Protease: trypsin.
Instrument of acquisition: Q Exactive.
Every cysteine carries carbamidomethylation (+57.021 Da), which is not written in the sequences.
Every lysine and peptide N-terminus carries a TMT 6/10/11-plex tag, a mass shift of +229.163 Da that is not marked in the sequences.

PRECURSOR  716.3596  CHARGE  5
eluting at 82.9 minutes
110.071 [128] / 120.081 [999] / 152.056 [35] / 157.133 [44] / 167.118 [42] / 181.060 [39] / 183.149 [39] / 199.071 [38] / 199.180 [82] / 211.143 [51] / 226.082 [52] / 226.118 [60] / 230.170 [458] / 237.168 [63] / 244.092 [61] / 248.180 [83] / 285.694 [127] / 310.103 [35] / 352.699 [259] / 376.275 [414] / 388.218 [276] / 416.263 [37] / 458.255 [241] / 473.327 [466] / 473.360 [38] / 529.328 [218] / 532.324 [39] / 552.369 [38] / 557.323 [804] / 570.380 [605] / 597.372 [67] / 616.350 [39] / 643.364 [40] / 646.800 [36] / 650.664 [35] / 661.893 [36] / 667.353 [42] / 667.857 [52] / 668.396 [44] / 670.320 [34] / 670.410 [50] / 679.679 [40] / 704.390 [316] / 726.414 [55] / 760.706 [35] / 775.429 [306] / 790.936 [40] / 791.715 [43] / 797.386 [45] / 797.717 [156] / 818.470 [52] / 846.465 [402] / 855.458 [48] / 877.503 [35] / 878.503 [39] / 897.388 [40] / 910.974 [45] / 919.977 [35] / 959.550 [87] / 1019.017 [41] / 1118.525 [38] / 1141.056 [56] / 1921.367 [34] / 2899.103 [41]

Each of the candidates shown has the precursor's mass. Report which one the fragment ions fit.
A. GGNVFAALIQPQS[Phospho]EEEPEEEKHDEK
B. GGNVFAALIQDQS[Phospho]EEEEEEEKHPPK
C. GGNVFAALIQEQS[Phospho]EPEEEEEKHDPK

B; GGNVFAALIQDQS[Phospho]EEEEEEEKHPPK. b and y ions with a match: 7 for A, 17 for B and 9 for C.

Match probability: 99%
Marked peaks: 376.275 = y1, 473.327 = y2, 237.168 = y2++, 570.380 = y3, 285.694 = y3++, 597.372 = y6++, 661.893 = y7++, 726.414 = y8++, 790.936 = y9++, 855.458 = y10++, 919.977 = y11++, 458.255 = b3, 557.323 = b4, 704.390 = b5, 775.429 = b6, 846.465 = b7, 959.550 = b8, 552.369 = y3-H2O, 910.974 = y11-H2O++, 1019.017 = y13-H3PO4++, 529.328 = a4, 818.470 = a7, 244.092 = internal QD, 616.350 = internal EEK, 110.071 = immonium H, 120.081 = immonium F, 230.170 = tag ion